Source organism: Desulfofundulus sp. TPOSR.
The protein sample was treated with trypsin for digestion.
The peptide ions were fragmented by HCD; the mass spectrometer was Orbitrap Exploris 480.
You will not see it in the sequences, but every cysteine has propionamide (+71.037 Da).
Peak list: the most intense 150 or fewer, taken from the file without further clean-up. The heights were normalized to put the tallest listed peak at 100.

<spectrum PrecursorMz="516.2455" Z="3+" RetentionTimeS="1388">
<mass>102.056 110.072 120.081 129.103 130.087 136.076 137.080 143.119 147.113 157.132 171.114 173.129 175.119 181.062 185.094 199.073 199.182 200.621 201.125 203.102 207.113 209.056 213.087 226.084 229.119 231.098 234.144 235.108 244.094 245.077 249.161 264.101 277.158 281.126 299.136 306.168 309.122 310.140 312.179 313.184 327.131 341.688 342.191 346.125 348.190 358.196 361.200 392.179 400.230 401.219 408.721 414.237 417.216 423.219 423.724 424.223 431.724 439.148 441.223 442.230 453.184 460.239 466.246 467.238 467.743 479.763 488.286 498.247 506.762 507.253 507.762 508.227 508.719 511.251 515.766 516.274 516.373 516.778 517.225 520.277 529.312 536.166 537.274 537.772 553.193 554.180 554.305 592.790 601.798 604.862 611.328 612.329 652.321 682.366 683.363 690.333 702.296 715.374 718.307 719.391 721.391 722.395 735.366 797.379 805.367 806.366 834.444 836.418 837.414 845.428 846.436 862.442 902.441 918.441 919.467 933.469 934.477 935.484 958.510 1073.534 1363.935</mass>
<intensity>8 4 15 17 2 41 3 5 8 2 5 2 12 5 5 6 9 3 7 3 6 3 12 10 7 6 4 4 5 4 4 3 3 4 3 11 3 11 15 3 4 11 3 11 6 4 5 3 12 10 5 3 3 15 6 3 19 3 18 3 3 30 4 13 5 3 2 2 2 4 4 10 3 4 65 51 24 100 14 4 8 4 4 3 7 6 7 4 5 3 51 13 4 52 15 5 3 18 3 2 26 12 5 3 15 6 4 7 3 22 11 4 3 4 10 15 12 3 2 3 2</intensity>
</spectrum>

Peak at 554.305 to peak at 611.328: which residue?
The two peaks differ by 57.023; this matches glycine (G), residue mass 57.021.

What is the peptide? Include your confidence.
ENTEDLYAGIEHR [secure, 99%]

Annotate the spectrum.
682.366 is y(6) | 611.328 is y(5) | 136.076 is immonium Y | 845.428 is y(7) | 441.223 is y(3) | 423.219 is y(7)²⁺ | 312.179 is y(2) | 612.329 is y(5) M+1 | 175.119 is y(1) | 306.168 is y(5)²⁺ | 341.688 is y(6)²⁺ | 346.125 is TED internal | 846.436 is y(7) M+1 | 226.084 is b(2)-H2O | 102.056 is a(1) | 554.305 is y(4) | 423.724 is y(7)²⁺ M+1 | 601.798 is y(10)²⁺ | 244.094 is b(2) | 537.274 is y(9)²⁺ | 327.131 is b(3)-H2O | 110.072 is immonium H | 592.790 is y(10)-H2O²⁺ | 652.321 is y(11)²⁺ | 1073.534 is y(9) | 537.772 is y(9)²⁺ M+1 | 479.763 is y(8)²⁺ | 442.230 is y(3) M+1 | 342.191 is y(6)²⁺ M+1 | 137.080 is immonium Y M+1 | 424.223 is y(7)²⁺ M+2 | 313.184 is y(2) M+1 | 702.296 is b(6) | 958.510 is y(8)

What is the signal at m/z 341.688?
What appears at m/z 341.688 is y(6)²⁺, namely the last 6 residues (AGIEHR), charge 2+.

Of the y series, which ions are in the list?
y1, y2, y3, y4, y5, y6, y7, y8, y9, y10 and y11.

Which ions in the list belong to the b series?
b2 and b6.